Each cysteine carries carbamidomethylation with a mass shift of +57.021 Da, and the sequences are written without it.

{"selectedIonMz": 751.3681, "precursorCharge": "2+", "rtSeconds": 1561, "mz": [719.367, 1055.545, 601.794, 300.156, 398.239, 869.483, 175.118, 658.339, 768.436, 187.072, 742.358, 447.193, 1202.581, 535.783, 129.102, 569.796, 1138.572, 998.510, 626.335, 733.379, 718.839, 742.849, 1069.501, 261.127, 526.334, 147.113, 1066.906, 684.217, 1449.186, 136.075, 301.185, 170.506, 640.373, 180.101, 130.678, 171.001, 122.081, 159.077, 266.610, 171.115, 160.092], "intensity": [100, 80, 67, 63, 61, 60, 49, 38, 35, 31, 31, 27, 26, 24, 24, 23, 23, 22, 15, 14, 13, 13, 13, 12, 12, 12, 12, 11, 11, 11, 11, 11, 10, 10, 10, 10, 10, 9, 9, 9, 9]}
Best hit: DALM(ox)GETGANKPGPK
Est. probability: 0.99
Could also be: none close
Precursor error: -1.7 ppm; Precursor neutral mass: 1500.722 Da; Residues the ladder does not order: D1-A2, G5-E6, G8-A9, G13-P14
Marked peaks: 129.102: y1-H2O; 147.113: y1; 159.077: a2; 187.072: b2; 261.127: internal LM(ox); 300.156: b3; 301.185: y3; 398.239: y4; 447.193: b4; 526.334: y5; 569.796: y12-CH4SO^2+; 601.794: y12^2+; 626.335: y13-CH4SO^2+; 640.373: y6; 658.339: y13^2+; 719.367: prec-CH4SO^2+; 742.358: prec-H2O^2+; 742.849: prec-NH3^2+; 768.436: y8; 869.483: y9; 1055.545: y11; 1202.581: y12

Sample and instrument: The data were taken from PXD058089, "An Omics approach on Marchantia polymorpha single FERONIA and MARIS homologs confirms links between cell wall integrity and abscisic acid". The sample comes from Marchantia polymorpha. Sample details: run type: fraction series; material: thallus with rhizoids; pooled conditions: Tak-1, Tak-2, Mpfer-1, Mpmri-1; extract: strong cation exchange fractionation; fraction: SCX fraction 6. The digesting enzyme was trypsin. Which instrument and fragmentation? Q Exactive Plus and HCD.